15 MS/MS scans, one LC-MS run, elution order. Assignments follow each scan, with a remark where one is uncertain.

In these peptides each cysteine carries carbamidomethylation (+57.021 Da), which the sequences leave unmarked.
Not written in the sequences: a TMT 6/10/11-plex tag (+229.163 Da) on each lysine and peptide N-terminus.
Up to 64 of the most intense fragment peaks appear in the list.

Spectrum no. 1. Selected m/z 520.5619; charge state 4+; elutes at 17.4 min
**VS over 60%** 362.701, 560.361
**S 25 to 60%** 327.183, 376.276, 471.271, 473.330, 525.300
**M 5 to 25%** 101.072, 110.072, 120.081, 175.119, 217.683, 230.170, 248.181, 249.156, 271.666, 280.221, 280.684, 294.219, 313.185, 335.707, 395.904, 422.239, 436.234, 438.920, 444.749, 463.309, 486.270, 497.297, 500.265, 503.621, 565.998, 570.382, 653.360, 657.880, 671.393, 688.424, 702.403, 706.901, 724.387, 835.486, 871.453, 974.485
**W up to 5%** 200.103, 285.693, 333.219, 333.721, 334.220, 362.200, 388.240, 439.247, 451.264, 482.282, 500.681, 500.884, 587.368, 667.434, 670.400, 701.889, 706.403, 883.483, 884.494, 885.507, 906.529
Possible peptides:
* RESKPEEPPPPK picked at isotope +1 [98%]
Elemental formula: C85[13C]12H159N20[15N]3O26; Matched intensity: 30%; Precursor neutral mass: 2078.218 Da (M+1 peak); Order taken from the database: R1-E6
Ion assignments: [(230.17, "intact tag"), (249.16, "b2-H2O^2"), (285.69, "y3^2"), (334.22, "y4^2"), (376.28, "y1"), (395.90, "b6^3"), (438.92, "b7^3"), (471.27, "b8^3"), (473.33, "y2"), (503.62, "b9^3"), (570.38, "y3"), (657.88, "b7^2"), (667.43, "y4"), (671.39, "internal-ESKP"), (706.40, "b8^2"), (706.90, "b8^2 M+1")]

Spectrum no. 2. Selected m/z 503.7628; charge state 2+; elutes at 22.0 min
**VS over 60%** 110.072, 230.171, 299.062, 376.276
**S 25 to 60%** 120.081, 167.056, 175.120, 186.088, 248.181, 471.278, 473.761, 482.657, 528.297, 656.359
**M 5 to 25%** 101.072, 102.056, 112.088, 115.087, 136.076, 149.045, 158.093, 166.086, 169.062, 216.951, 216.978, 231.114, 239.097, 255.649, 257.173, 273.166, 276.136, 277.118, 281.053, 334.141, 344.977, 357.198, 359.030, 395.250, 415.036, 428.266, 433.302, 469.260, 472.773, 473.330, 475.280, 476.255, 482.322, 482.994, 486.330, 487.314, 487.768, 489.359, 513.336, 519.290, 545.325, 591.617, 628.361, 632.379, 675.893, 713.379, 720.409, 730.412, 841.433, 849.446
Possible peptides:
* GPSGQGQF [98%]
Elemental formula: C41[13C]4H68N11[15N]O14; Matched intensity: 26%; Precursor neutral mass: 1005.511 Da; Order taken from the database: G1-S3
Ion assignments: [(101.07, "imm(Q)"), (120.08, "imm(F)"), (166.09, "y1"), (230.17, "intact tag"), (276.14, "y2-H2O"), (277.12, "y2-NH3"), (334.14, "y3-NH3"), (471.28, "b3"), (528.30, "b4"), (628.36, "a5"), (656.36, "b5"), (713.38, "b6"), (841.43, "b7")]

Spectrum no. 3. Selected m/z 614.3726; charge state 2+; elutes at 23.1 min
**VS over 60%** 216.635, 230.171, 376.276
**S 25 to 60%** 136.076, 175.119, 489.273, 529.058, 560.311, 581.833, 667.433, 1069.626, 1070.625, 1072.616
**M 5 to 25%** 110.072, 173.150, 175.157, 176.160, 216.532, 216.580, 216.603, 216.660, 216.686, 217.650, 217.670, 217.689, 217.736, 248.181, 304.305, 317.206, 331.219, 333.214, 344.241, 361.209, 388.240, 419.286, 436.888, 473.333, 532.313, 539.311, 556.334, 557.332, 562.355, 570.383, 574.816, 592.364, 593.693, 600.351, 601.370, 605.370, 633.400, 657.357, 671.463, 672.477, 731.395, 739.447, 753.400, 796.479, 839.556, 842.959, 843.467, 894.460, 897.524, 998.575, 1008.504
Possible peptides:
* MQAPPPK picked at isotope +1 [99%]
Elemental formula: C50[13C]8H97N11[15N]2O13S; Matched intensity: 28%; Precursor neutral mass: 1226.731 Da (M+1 peak); Order taken from the database: none
Ion assignments: [(230.17, "intact tag"), (333.21, "a1"), (361.21, "b1"), (376.28, "y1"), (473.33, "y2"), (489.27, "b2"), (532.31, "a3"), (560.31, "b3"), (570.38, "y3"), (657.36, "b4"), (667.43, "y4")]

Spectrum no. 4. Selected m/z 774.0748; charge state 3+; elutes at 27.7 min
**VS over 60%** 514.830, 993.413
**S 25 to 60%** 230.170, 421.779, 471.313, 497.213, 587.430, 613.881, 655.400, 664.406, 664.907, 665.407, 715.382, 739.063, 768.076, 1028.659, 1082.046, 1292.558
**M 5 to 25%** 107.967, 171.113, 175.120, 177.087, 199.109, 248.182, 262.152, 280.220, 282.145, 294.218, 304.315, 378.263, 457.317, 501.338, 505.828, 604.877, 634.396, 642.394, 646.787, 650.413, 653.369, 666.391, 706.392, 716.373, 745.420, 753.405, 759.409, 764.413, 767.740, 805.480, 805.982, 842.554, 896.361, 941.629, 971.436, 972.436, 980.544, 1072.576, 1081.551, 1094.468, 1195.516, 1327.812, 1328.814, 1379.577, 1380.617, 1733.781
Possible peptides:
* KPASVSPTTPPSPTEGEAS with a sodium ion in place of a proton (+21.982 Da) (unlocalised) [90%]
Precursor neutral mass: 2319.203 Da
Ion assignments: [(171.11, "internal-PT-CO"), (177.09, "y2"), (199.11, "internal-PT"), (230.17, "intact tag"), (282.15, "internal-PPS"), (294.22, "b1^2"), (378.26, "b3^2"), (421.78, "b4^2"), (471.31, "b5^2"), (505.83, "b6-H2O^2"), (514.83, "b6^2"), (587.43, "b1"), (604.88, "b8-H2O^2"), (613.88, "b8^2"), (655.40, "b9-H2O^2"), (664.41, "b9^2"), (664.91, "b9^2 M+1"), (665.41, "b9^2 M+2"), (768.08, "parent-H2O^3"), (842.55, "b4"), (896.36, "y9"), (941.63, "b5"), (993.41, "y10"), (1028.66, "b6"), (1072.58, "b17^2"), (1094.47, "y11"), (1195.52, "y12"), (1292.56, "y13"), (1327.81, "b9"), (1328.81, "b9 M+1"), (1379.58, "y14"), (1733.78, "y18")]

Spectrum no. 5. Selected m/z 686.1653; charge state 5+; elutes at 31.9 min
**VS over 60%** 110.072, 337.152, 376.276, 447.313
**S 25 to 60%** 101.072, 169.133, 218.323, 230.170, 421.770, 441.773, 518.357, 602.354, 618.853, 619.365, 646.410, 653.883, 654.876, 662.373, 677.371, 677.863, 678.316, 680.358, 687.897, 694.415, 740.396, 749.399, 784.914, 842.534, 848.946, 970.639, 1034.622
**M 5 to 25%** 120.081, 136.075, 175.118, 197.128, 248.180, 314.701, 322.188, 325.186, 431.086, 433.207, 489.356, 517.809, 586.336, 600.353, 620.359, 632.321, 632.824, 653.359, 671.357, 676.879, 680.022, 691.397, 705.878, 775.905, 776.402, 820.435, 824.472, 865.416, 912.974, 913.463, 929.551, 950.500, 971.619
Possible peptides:
* ARPSQLPEQSSSAQQN(deam)GSVSDISPVQAAK [85%]
Elemental formula: C138[13C]8H242N40[15N]2O52; Matched intensity: 42%; Precursor neutral mass: 3425.790 Da; Order taken from the database: A1-L6, P7-Q9, N16-I22, P24-V25
Ion assignments: [(101.07, "imm(Q)"), (230.17, "intact tag"), (325.19, "internal-PVQ"), (376.28, "y1"), (421.77, "y6^2"), (441.77, "b6^2"), (447.31, "y2"), (518.36, "y3"), (618.85, "b9^2"), (646.41, "y4"), (653.36, "b10-H2O^2"), (662.37, "b10^2"), (705.88, "b11^2"), (740.40, "b12-H2O^2"), (749.40, "b12^2"), (775.91, "b13-H2O^2"), (776.40, "b13-NH3^2"), (784.91, "b13^2"), (842.53, "y6"), (848.95, "b14^2"), (912.97, "b15^2"), (929.55, "y7")]

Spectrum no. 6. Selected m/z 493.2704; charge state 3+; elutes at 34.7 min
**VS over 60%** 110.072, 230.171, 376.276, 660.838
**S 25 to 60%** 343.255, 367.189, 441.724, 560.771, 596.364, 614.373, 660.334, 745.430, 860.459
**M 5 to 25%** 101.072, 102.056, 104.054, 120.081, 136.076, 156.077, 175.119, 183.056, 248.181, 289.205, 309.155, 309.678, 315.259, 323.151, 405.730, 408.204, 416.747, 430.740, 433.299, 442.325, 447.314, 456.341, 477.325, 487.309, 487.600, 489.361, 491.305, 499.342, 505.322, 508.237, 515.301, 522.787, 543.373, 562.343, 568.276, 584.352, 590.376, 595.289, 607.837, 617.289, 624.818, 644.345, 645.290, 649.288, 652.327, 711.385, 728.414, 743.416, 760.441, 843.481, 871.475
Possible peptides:
* ILSSDDYGK with a sodium ion in place of a proton (+21.982 Da); the site is not settled [90%]
Precursor neutral mass: 1476.789 Da
Ion assignments: [(136.08, "imm(Y)"), (230.17, "intact tag"), (315.26, "a1"), (343.26, "b1"), (367.19, "y4^2"), (376.28, "y1"), (433.30, "y2"), (456.34, "b2"), (487.60, "parent-NH3^3"), (543.37, "b3"), (568.28, "y8^2"), (596.36, "y3"), (745.43, "b5")]

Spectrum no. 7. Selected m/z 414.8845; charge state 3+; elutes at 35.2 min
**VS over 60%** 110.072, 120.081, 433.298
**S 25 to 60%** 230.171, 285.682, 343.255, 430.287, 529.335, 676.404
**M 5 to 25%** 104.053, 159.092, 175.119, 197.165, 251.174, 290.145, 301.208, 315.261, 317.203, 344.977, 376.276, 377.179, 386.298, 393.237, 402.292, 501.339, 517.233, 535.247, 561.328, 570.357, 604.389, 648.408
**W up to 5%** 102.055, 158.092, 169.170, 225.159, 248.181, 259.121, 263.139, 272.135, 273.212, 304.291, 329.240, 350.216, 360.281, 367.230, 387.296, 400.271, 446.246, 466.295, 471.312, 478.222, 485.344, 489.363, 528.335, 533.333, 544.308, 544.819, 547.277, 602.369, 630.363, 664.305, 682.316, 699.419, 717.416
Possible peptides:
* SLMFGTSDR [99%]
Elemental formula: C50[13C]4H88N13[15N]O17S; Matched intensity: 30%; Precursor neutral mass: 1241.632 Da; Order taken from the database: none
Ion assignments: [(104.05, "imm(M)"), (120.08, "imm(F)"), (158.09, "y1-NH3"), (175.12, "y1"), (230.17, "intact tag"), (259.12, "y5-H2O^2"), (272.14, "y2-H2O"), (290.15, "y2"), (317.20, "b1"), (377.18, "y3"), (402.29, "a2"), (430.29, "b2"), (478.22, "y4"), (517.23, "y5-H2O"), (533.33, "a3"), (535.25, "y5"), (561.33, "b3"), (664.31, "y6-H2O"), (682.32, "y6")]

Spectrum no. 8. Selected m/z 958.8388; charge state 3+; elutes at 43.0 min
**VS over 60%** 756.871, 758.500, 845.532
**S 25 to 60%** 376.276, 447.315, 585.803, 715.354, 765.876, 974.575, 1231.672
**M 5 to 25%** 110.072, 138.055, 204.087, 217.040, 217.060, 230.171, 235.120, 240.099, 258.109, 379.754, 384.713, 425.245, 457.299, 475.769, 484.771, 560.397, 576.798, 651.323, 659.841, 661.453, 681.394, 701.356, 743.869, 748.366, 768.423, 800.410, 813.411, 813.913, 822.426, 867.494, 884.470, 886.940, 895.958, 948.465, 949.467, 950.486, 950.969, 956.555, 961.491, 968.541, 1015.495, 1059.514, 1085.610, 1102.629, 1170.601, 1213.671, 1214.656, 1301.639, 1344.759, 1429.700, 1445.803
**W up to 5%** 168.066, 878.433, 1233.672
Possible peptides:
* GGISHSVTSDMQTIEQESPTLAK [99%]
Elemental formula: C116[13C]8H206N30[15N]2O43S; Matched intensity: 86%; Precursor neutral mass: 2873.495 Da; Order taken from the database: G1-I3, S4-H5, S9-D10
Ion assignments: [(110.07, "imm(H)"), (230.17, "intact tag"), (240.10, "internal-EQ-H2O"), (258.11, "internal-EQ"), (376.28, "y1"), (379.75, "y5^2"), (384.71, "b6^2"), (425.25, "b7-H2O^2"), (447.32, "y2"), (457.30, "b3"), (475.77, "b8-H2O^2"), (484.77, "b8^2"), (560.40, "y3"), (576.80, "b10-H2O^2"), (585.80, "b10^2"), (651.32, "b11^2"), (661.45, "y4"), (681.39, "b5"), (715.35, "b12^2"), (756.87, "b13-H2O^2"), (758.50, "y5"), (765.88, "b13^2"), (768.42, "b6"), (813.41, "b14-H2O^2"), (813.91, "b14-NH3^2"), (822.43, "b14^2"), (845.53, "y6"), (867.49, "b7"), (878.43, "b15-NH3^2"), (886.94, "b15^2"), (950.97, "b16^2"), (956.56, "y7-H2O"), (968.54, "b8"), (974.58, "y7"), (1015.50, "b17^2"), (1085.61, "y8-NH3"), (1102.63, "y8"), (1170.60, "b10"), (1213.67, "y9-H2O"), (1214.66, "y9-NH3"), (1231.67, "y9"), (1301.64, "b11"), (1344.76, "y10"), (1429.70, "b12"), (1445.80, "y11")]

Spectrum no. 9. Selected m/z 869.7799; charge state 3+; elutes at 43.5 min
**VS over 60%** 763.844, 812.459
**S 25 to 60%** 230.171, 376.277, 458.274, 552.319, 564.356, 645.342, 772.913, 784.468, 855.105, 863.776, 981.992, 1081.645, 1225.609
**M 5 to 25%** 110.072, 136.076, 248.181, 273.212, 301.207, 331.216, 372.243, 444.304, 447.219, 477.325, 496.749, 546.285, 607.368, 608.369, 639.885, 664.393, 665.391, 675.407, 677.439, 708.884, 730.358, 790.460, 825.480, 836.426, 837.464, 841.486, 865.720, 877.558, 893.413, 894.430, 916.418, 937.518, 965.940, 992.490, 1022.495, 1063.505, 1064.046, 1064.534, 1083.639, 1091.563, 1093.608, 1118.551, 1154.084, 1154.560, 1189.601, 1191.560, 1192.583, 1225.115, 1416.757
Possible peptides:
* AASADSTTEGAPTDGFTVLSTK + a sodium ion in place of a proton (+21.982 Da) (site open) [90%]
Precursor neutral mass: 2606.318 Da
Ion assignments: [(230.17, "intact tag"), (273.21, "a1"), (301.21, "b1"), (372.24, "b2"), (376.28, "y1"), (477.33, "y2"), (564.36, "y3"), (645.34, "b5"), (677.44, "y4"), (708.88, "y11^2"), (772.91, "y13^2"), (863.78, "parent-H2O^3"), (877.56, "y6"), (981.99, "y17^2"), (1063.51, "b9"), (1081.65, "y8"), (1118.55, "y20^2"), (1191.56, "b11"), (1416.76, "y11")]

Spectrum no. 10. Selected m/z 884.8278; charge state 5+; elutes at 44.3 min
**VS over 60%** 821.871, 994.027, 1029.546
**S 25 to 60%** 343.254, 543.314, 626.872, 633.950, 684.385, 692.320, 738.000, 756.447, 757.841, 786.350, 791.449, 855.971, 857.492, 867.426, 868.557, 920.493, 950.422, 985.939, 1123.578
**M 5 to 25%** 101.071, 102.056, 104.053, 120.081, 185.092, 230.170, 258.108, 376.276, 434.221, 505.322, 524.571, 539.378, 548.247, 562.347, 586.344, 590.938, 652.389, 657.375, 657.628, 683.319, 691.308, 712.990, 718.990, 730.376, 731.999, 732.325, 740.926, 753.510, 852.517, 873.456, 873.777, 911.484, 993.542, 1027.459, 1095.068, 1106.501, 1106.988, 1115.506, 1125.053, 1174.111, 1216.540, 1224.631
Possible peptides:
* HFSEHPSMSNMGAQEATTGMAFEETIDENKFEK picked at isotope +2 [99%]
Elemental formula: C182[13C]12H296N45[15N]3O63S3; Matched intensity: 76%; Precursor neutral mass: 4419.103 Da (M+2 peak); Order taken from the database: H1-E4, P6-N10, N29-K30
Ion assignments: [(101.07, "imm(Q)"), (102.06, "imm(E)"), (104.05, "imm(M)"), (120.08, "imm(F)"), (185.09, "internal-PS"), (230.17, "intact tag"), (258.11, "internal-QE"), (376.28, "y1"), (434.22, "b5^2"), (505.32, "y2"), (524.57, "b12^3"), (548.25, "b13^3"), (562.35, "y5^2"), (590.94, "b14^3"), (626.87, "y6^2"), (633.95, "b15^3"), (652.39, "y3"), (657.63, "b16^3"), (683.32, "b10-H2O^2"), (684.39, "y7^2"), (691.31, "b17^3"), (692.32, "b10^2"), (730.38, "b4"), (740.93, "y8^2"), (757.84, "b11^2"), (786.35, "b12^2"), (791.45, "y9^2"), (821.87, "b13^2"), (855.97, "y10^2"), (867.43, "b5"), (911.48, "y11-H2O^2"), (920.49, "y11^2"), (950.42, "b15^2"), (985.94, "b16^2"), (994.03, "y12^2"), (1027.46, "b17-H2O^2"), (1029.55, "y13^2"), (1095.07, "y14^2"), (1106.50, "b19-H2O^2"), (1106.99, "b19-NH3^2"), (1115.51, "b19^2"), (1123.58, "y15^2"), (1174.11, "y16^2"), (1216.54, "b21^2"), (1224.63, "y17^2")]

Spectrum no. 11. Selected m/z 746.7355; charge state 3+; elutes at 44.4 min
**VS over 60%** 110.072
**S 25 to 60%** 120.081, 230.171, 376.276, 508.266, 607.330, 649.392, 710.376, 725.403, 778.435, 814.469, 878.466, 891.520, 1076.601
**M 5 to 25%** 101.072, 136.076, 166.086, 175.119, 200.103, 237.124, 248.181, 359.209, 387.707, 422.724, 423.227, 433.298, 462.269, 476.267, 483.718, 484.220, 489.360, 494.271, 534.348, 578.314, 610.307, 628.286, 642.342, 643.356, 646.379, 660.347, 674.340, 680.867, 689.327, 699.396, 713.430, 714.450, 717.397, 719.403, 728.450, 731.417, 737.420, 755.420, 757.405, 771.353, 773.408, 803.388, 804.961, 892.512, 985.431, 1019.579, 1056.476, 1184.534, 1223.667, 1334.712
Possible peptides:
* M(ox)LGYPAHFGQLECLK [99%]
Elemental formula: C96[13C]8H162N22[15N]2O26S2; Matched intensity: 57%; Precursor neutral mass: 2237.185 Da; Order taken from the database: M1-Y4, P5-A6
Ion assignments: [(101.07, "imm(Q)"), (110.07, "imm(H)"), (120.08, "imm(F)"), (136.08, "imm(Y)"), (230.17, "intact tag"), (376.28, "y1"), (489.36, "y2"), (508.27, "b7^2"), (610.31, "b9^2"), (646.38, "b4-CH4SO"), (649.39, "y3"), (674.34, "b10^2"), (680.87, "y9^2"), (710.38, "b4"), (725.40, "parent-CH4SO^3"), (778.44, "y4"), (814.47, "b6-CH4SO"), (878.47, "b6"), (891.52, "y5"), (1019.58, "y6"), (1076.60, "y7"), (1223.67, "y8")]

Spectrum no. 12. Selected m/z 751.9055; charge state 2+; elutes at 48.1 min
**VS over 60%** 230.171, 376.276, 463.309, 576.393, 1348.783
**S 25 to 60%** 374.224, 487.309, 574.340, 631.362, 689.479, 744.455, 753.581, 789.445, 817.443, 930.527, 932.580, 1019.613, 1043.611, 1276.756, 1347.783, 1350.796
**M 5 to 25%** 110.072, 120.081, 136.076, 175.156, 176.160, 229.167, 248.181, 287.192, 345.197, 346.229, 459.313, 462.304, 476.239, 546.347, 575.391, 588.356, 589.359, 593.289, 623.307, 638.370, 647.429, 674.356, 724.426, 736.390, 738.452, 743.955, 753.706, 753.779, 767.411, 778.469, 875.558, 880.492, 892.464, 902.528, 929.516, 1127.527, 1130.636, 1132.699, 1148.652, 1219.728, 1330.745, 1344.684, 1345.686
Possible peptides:
* DMFIEFDK [80%]
Precursor neutral mass: 1501.796 Da
Ion assignments: [(120.08, "imm(F)"), (230.17, "intact tag"), (345.20, "b1"), (376.28, "y1"), (476.24, "b2"), (623.31, "b3"), (638.37, "y3"), (736.39, "b4"), (767.41, "y4"), (880.49, "y5"), (1127.53, "b7")]

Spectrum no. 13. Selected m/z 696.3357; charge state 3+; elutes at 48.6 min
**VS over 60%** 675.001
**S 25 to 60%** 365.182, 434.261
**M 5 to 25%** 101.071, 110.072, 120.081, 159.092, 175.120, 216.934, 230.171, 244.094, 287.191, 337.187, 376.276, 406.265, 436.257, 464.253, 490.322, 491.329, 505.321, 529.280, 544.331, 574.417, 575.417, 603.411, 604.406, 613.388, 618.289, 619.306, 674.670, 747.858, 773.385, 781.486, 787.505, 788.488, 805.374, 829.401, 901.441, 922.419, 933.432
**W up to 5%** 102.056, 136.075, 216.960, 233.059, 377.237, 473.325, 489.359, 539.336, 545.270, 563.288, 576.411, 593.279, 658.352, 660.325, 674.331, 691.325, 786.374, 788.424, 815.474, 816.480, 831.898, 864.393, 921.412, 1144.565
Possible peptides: unassigned
Precursor neutral mass: 2085.985 Da

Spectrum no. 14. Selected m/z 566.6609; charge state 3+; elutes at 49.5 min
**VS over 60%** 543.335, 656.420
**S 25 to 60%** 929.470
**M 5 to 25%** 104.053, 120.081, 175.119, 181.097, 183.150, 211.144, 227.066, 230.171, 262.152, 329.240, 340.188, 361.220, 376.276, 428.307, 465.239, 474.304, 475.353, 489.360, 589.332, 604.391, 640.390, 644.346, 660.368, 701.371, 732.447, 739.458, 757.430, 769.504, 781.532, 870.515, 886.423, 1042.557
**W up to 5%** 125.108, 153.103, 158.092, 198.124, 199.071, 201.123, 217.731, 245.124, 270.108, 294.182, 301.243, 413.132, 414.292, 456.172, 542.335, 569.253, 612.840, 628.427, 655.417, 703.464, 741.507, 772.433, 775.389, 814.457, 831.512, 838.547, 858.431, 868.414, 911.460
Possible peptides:
* VVDLLAT(-h2o)DADIVSR [80%]
* VVDLLATD(-h2o)ADIVSR [5%]
Precursor neutral mass: 1696.961 Da
Ion assignments (first sequence): [(158.09, "y1-NH3"), (175.12, "y1"), (199.07, "internal-T(-h2o)D"), (230.17, "intact tag"), (245.12, "y2-NH3"), (262.15, "y2"), (270.11, "internal-AT(-h2o)D"), (301.24, "a1"), (329.24, "b1"), (361.22, "y3"), (428.31, "b2"), (465.24, "y9^2"), (474.30, "y4"), (543.34, "b3"), (589.33, "y5"), (628.43, "a4"), (656.42, "b4"), (660.37, "y6"), (741.51, "a5"), (769.50, "b5"), (775.39, "y7"), (858.43, "y8"), (911.46, "y9-H2O"), (929.47, "y9"), (1042.56, "y10")]

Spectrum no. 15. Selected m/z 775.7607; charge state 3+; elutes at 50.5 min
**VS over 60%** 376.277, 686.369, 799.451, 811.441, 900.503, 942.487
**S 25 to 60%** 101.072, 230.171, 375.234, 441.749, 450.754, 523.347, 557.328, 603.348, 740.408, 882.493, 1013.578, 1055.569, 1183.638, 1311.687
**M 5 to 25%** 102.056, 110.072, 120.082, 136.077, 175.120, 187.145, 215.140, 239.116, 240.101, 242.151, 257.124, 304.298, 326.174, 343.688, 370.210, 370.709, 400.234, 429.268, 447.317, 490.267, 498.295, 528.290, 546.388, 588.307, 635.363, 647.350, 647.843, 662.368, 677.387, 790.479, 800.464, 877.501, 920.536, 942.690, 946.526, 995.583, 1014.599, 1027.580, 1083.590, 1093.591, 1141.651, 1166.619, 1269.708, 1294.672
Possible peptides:
* AQQEITIQQLMAHLDSIR picked at isotope +1 [99%]
Elemental formula: C97[13C]4H171N28[15N]O31S; Matched intensity: 67%; Precursor neutral mass: 2324.260 Da (M+1 peak); Order taken from the database: A1-Q2, S16-I17
Ion assignments: [(101.07, "imm(Q)"), (102.06, "imm(E)"), (110.07, "imm(H)"), (175.12, "y1"), (187.15, "internal-IT-CO"), (215.14, "internal-IT"), (230.17, "intact tag"), (242.15, "internal-IQ"), (257.12, "internal-QQ"), (370.21, "internal-IQQ"), (370.71, "y6^2"), (375.23, "y3"), (429.27, "b2"), (490.27, "y4"), (528.29, "y9^2"), (557.33, "b3"), (603.35, "y5"), (647.35, "y11-H2O^2"), (647.84, "y11-NH3^2"), (686.37, "b4"), (740.41, "y6"), (799.45, "b5"), (811.44, "y7"), (882.49, "b6-H2O"), (900.50, "b6"), (942.49, "y8"), (995.58, "b7-H2O"), (1013.58, "b7"), (1055.57, "y9"), (1141.65, "b8"), (1183.64, "y10"), (1269.71, "b9"), (1294.67, "y11-NH3"), (1311.69, "y11")]

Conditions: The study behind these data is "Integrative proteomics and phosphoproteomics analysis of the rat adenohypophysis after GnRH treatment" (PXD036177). Species of origin: Rattus norvegicus. Sample conditions: material: adenohypophysis; multiplexed conditions: negative control and GnRH (gonadorelin) treated. Enzyme used for proteolysis: trypsin. Mass spectrometer: Q Exactive HF. Fragmentation method: HCD.